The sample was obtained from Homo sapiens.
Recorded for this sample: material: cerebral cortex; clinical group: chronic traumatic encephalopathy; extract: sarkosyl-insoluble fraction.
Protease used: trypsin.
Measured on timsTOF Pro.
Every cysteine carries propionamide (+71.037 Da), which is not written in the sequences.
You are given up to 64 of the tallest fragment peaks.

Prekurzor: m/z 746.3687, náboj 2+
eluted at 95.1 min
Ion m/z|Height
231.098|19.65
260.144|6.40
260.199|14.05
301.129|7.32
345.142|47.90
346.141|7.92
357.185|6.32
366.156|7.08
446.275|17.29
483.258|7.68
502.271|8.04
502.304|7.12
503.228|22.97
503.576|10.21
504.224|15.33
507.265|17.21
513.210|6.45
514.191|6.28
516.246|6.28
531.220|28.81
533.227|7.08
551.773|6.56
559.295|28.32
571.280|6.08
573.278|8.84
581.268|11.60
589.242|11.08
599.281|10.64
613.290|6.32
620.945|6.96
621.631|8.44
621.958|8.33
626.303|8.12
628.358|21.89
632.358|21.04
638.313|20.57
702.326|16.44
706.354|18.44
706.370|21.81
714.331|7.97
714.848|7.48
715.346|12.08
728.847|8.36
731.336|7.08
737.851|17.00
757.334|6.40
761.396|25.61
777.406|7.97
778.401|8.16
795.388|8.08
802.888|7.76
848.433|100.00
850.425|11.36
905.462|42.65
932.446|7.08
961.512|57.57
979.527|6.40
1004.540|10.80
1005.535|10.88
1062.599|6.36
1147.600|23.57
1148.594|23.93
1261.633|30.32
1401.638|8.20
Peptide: TENWLSEWWLK
Posterior probability: 0.99
PTMs: none
Calculated monoisotopic mass: 1490.7194 Da
Bonds covered: 8 of 10
Protein's organism: Homo sapiens
Fragment matches:
y2	260.199
y3	446.275
y4	632.358
y5	761.396
y6	848.433
y7	961.512
y8	1147.600
y9	1261.633
b2	231.098
b3	345.142
b4	531.220
b6	731.336
b4-H2O	513.210
b4-NH3	514.191
b5-H2O	626.303
a4	503.228
parent-NH3++	737.851
NW internal	301.129
WLSE internal	516.246
SEWW internal	589.242
y8 M+1	1148.594
Likely interfering peptide: NHGVVMPDANKENTLNQLVGAAFGAAGQR [z=4] - y5 502.271, b5 507.265, y6 559.295, b6 638.313, y8 777.406, y10 905.462